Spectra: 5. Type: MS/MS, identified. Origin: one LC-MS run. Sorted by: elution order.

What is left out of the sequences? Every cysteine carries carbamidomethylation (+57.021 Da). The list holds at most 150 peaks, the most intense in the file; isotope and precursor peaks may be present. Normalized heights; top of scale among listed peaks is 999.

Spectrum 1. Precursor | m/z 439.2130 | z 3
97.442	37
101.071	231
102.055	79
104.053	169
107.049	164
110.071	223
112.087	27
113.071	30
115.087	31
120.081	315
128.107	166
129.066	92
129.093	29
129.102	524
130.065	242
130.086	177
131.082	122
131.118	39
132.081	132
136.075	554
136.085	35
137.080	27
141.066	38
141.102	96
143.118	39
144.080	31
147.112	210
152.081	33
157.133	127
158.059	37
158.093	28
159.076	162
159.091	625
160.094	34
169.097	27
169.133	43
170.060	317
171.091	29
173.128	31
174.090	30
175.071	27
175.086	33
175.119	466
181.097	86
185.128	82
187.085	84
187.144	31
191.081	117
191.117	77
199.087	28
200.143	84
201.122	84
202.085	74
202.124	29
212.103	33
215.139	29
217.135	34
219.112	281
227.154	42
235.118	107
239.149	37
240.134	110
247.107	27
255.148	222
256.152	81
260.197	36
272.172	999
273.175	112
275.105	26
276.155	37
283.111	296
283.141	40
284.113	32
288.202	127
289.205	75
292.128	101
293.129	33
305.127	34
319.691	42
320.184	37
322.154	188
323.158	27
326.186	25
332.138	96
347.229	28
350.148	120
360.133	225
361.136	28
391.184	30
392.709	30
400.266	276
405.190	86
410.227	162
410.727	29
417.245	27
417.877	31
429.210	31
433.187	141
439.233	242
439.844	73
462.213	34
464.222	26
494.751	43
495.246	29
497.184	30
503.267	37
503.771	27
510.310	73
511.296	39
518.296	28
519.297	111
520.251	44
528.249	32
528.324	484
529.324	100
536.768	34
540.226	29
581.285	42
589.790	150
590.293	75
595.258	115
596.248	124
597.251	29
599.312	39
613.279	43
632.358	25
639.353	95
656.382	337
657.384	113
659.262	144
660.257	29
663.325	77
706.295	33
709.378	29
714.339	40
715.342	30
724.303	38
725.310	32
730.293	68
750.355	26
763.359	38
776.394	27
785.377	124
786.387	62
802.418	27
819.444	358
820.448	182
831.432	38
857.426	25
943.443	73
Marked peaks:
- y1 +R, 175.12
- y2 +P, 272.17
- y3 +K, 400.27
- y4 +Q, 528.32
- y5 +Q, 656.38
- y6 +Y, 819.44
- y6++, 410.23
- y7++ +W, 503.27
- b3 +M[+15.9949]YW, 497.18
- y1-NH3, 158.09
- y2-NH3, 255.15
- y4-H2O, 510.31
- y4-NH3, 511.30
- y5-NH3, 639.35
- y5-NH3++, 320.18
- y6-NH3, 802.42
- y7-NH3++, 494.75
- b2-CH4SO, 247.11
- b3-CH4SO, 433.19
- b4-CH4SO, 596.25
- b5-CH4SO, 724.30
- a2, 283.11
- prec-CH4SO+++, 417.88
- imm(Q), 101.07
- imm(M), 104.05
- imm(R-NH3), 112.09
- imm(Y), 136.08
- imm(W), 159.09
- imm(Y) M+1, 137.08
- imm(W) M+1, 160.09
- y2-NH3 M+1, 256.15
- y2 M+1, 273.18
- a2 M+1, 284.11
- y6++ M+1, 410.73
- y7++ M+1, 503.77
- y4 M+1, 529.32
- b4-CH4SO M+1, 597.25
- y5 M+1, 657.38
- b5-CH4SO M+1, 725.31
- y6 M+1, 820.45
First choice: M[+15.9949]YWYQQKPR (fairly high)
Precursor error: -0.6 ppm; Precursor neutral mass: 1314.617 Da

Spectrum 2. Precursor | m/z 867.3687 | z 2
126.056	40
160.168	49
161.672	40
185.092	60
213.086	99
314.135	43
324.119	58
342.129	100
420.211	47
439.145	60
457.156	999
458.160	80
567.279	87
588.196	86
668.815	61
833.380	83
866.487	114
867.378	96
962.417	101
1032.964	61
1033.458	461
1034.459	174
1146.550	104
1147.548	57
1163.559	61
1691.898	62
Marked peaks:
- y4, 420.21
- y5 +F, 567.28
- y7 +EH, 833.38
- y8 +E, 962.42
- y9 +A, 1033.46
- y10 +I, 1146.55
- b2 +[+26.0157]-EG, 213.09
- b3 +E, 342.13
- b4 +D, 457.16
- b5 +M, 588.20
- b3-H2O, 324.12
- b4-H2O, 439.15
- a2, 185.09
- a3, 314.14
- b4 M+1, 458.16
- y9 M+1, 1034.46
- y10 M+1, 1147.55
First choice: [+26.0157]-EGEDMIAEEHFGSEK (fairly high)
Precursor error: -1.3 ppm; Precursor neutral mass: 1732.723 Da

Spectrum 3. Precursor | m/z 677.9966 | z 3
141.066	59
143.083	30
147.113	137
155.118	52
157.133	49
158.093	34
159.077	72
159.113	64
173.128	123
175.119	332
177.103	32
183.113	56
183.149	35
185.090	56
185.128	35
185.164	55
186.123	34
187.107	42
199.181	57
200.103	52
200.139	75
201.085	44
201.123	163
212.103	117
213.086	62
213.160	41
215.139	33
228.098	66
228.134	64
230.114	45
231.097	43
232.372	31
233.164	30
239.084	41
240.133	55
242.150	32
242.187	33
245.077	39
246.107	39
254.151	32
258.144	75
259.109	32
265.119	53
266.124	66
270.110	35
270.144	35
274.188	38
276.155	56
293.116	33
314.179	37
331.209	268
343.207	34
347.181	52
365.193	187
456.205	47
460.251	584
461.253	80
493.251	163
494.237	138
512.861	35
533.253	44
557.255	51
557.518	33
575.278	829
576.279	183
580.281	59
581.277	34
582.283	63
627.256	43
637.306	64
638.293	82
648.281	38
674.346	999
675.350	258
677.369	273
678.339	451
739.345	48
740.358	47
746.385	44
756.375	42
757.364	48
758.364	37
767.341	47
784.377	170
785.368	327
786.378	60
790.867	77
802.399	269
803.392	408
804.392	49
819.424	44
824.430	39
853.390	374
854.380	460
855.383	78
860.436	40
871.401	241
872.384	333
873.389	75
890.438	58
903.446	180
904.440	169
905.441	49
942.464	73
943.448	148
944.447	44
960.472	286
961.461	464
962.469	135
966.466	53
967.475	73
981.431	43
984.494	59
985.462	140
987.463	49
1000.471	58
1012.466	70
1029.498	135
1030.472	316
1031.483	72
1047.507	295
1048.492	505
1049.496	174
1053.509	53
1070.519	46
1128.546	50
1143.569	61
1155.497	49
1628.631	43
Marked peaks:
- y1 +R, 175.12
- y2 +V, 274.19
- y3 +G, 331.21
- y4 +E, 460.25
- y5 +D, 575.28
- y6 +V, 674.35
- y7 +Q, 802.40
- y8 +T, 903.45
- y9 +G, 960.47
- y10 +S, 1047.51
- b2 +NL, 228.13
- b3 +H, 365.19
- b4 +Q, 493.25
- b5 +S, 580.28
- b6 +G, 637.31
- b7 +F, 784.38
- b8 +S, 871.40
- b9 +L, 984.49
- b11 +SG, 1128.55
- y1-NH3, 158.09
- y3-NH3, 314.18
- y9-H2O, 942.46
- y9-NH3, 943.45
- y10-H2O, 1029.50
- y10-NH3, 1030.47
- y11-NH3, 1143.57
- b3-H2O, 347.18
- b7-NH3, 767.34
- b8-H2O, 853.39
- b8-NH3, 854.38
- b10-H2O, 1053.51
- a2, 200.14
- a7, 756.38
- int GT-H2O, 141.07
- int GT, 159.08
- int SL-CO, 173.13
- int SL-H2O, 183.11
- int SL, 201.12
- int TQ-H2O, 212.10
- int SGT-H2O, 228.10
- int TQ, 230.11
- int LSG-H2O, 240.13
- int DE, 245.08
- int SGT, 246.11
- int LSG, 258.14
- int HQ, 266.12
- y4 M+1, 461.25
- y5 M+1, 576.28
- y6 M+1, 675.35
- b8-NH3 M+1, 855.38
- y9-NH3 M+1, 944.45
- y10-NH3 M+1, 1031.48
First choice: NLHQSGFSLSGTQVDEGVR via the M+1 peak (fairly high)
Precursor neutral mass: 2030.968 Da (M+1 peak)

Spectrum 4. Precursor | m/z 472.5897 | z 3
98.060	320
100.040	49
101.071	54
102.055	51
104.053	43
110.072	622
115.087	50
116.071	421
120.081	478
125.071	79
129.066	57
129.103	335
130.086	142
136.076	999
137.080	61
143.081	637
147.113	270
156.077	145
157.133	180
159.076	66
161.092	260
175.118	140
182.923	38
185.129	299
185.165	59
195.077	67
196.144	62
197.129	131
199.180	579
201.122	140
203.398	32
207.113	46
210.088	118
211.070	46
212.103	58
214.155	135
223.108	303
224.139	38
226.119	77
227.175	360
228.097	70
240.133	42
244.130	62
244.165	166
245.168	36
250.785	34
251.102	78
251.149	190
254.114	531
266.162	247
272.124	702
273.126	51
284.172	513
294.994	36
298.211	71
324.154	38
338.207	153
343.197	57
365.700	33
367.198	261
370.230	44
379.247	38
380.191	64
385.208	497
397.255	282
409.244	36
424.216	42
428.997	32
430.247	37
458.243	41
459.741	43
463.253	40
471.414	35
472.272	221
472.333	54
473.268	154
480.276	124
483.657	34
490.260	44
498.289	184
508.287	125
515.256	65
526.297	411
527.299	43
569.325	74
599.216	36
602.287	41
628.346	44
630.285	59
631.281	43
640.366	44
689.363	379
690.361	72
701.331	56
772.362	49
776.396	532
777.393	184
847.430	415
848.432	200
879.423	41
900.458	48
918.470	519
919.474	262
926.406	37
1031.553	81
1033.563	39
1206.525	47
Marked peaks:
- y1 +K, 147.11
- y2 +H, 284.17
- y3 +L, 397.26
- y4 +E, 526.30
- y5 +Y, 689.36
- y6 +S, 776.40
- y7 +A, 847.43
- y7++, 424.22
- y8 +A, 918.47
- y8++, 459.74
- y9 +L, 1031.55
- b2 +[+42.0106]-TQ, 272.12
- b3 +I, 385.21
- b4 +L, 498.29
- b5 +A, 569.33
- b6 +A, 640.37
- y1-H2O, 129.10
- y1-NH3, 130.09
- y2-H2O, 266.16
- y3-H2O, 379.25
- y4-H2O, 508.29
- y6-NH3++, 380.19
- y8-H2O, 900.46
- y11-NH3++, 628.35
- b2-H2O, 254.11
- b3-H2O, 367.20
- b4-H2O, 480.28
- a1, 116.07
- a2, 244.13
- int AA-CO, 115.09
- int AA, 143.08
- int LA-CO, 157.13
- int AS, 159.08
- int LA, 185.13
- int IL-CO, 199.18
- int SY-CO, 223.11
- int IL, 227.18
- int SY, 251.10
- int LH, 251.15
- int ILA, 298.21
- int LAAS, 343.20
- imm(Q), 101.07
- imm(E), 102.06
- imm(H), 110.07
- imm(Y), 136.08
- imm(Y) M+1, 137.08
- b2 M+1, 273.13
- y4 M+1, 527.30
- y5 M+1, 690.36
- y6 M+1, 777.39
- y7 M+1, 848.43
- y8 M+1, 919.47
First choice: [+42.0106]-TQILAASYELHK (fairly high)
Precursor error: +1.2 ppm; Precursor neutral mass: 1414.747 Da

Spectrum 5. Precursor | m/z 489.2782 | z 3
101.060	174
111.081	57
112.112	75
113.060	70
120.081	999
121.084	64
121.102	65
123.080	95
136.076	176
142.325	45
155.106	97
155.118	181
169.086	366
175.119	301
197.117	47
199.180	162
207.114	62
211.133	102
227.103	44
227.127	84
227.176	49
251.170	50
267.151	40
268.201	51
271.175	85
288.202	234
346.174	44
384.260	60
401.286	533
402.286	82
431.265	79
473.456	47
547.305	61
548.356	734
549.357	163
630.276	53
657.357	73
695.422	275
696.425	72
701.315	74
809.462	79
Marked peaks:
- y1 +R, 175.12
- y2 +L, 288.20
- y3 +L, 401.29
- y4 +F, 548.36
- y5 +F, 695.42
- y6 +N, 809.46
- b2 +[+26.0157]-IK, 268.20
- b3 +Y, 431.27
- b5 +PE, 657.36
- y2-NH3, 271.18
- y3-NH3, 384.26
- a1, 112.11
- int LL-CO, 199.18
- int PE, 227.10
- int LL, 227.18
- imm(F), 120.08
- imm(Y), 136.08
- imm(F) M+1, 121.08
- y3 M+1, 402.29
- y4 M+1, 549.36
- y5 M+1, 696.43
First choice: [+26.0157]-IKYPENFFLLR (fairly high)
Precursor error: -0.1 ppm; Precursor neutral mass: 1464.813 Da

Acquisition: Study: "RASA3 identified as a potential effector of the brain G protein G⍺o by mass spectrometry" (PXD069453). Species: Mus musculus. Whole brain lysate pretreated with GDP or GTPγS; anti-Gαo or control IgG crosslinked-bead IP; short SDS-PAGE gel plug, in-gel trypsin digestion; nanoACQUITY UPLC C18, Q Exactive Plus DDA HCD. Protease: trypsin. For these measurements the instrument was Q Exactive Plus and fragmentation was done by HCD.